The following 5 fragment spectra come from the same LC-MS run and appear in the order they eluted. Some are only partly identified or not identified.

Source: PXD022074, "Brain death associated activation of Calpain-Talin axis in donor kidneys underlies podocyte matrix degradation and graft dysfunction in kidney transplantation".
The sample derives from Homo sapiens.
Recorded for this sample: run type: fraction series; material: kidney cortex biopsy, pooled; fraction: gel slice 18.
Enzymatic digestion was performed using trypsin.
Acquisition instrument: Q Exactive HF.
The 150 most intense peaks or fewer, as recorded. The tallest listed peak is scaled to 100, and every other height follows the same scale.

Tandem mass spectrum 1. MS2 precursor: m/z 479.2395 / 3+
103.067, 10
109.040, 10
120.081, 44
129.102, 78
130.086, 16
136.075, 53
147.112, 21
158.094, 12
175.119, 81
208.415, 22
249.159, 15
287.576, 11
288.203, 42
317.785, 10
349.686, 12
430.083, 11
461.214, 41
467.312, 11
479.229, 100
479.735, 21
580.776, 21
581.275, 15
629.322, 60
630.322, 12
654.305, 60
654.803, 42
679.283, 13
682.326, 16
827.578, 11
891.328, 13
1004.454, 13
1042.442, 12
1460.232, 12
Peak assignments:
175.119 y1 +R
288.203 y2 +L
629.322 y5 +PDE
580.776 y9 2+
654.305 y10 2+ +F
158.094 y1-NH3
120.081 imm. F
581.275 y9 2+ 13C
630.322 y5 13C
654.803 y10 2+ 13C
Assignment: KFMERDPDELR (0.90)
Cleavages seen: 5 of 10

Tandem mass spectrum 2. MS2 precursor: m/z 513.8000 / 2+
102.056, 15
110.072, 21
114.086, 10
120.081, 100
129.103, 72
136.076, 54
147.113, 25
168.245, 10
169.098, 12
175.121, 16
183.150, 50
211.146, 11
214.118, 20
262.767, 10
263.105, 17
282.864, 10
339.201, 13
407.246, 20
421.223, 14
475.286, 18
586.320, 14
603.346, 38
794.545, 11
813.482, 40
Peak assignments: no ion series assigned
Assignment: unknown

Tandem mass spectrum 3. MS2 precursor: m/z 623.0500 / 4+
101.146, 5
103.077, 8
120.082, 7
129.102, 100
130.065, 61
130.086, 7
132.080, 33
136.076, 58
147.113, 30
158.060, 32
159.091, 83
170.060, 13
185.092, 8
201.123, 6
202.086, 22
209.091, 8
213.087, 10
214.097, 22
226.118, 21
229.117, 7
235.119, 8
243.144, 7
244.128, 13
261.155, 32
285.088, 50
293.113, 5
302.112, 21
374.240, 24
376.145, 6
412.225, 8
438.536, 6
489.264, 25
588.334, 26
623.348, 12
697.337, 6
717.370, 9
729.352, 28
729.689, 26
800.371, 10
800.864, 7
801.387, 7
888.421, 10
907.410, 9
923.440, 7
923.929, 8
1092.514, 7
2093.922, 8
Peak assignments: no ion series assigned
Assignment: unassigned

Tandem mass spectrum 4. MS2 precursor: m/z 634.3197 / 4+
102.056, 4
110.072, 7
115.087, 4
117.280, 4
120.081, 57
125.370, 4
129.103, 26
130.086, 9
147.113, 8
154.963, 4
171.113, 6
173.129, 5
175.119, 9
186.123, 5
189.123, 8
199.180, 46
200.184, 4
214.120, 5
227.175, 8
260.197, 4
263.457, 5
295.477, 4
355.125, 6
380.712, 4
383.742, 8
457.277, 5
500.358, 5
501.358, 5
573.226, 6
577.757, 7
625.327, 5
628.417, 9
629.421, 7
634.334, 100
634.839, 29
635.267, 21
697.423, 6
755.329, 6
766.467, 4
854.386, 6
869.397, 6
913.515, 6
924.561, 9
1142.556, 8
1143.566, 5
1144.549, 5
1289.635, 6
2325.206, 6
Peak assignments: no ion series assigned
Assignment: no peptide assigned

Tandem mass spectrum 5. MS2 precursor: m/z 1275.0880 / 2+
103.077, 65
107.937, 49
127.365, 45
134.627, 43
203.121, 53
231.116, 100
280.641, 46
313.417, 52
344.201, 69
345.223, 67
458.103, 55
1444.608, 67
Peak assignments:
345.223 y3 +GIR
1444.608 y12
231.116 b2 +MV
344.201 b3 +I
203.121 a2
Assignment: MVIWGANAYVTDEDSM(+15.99)IYEGIR (0.60)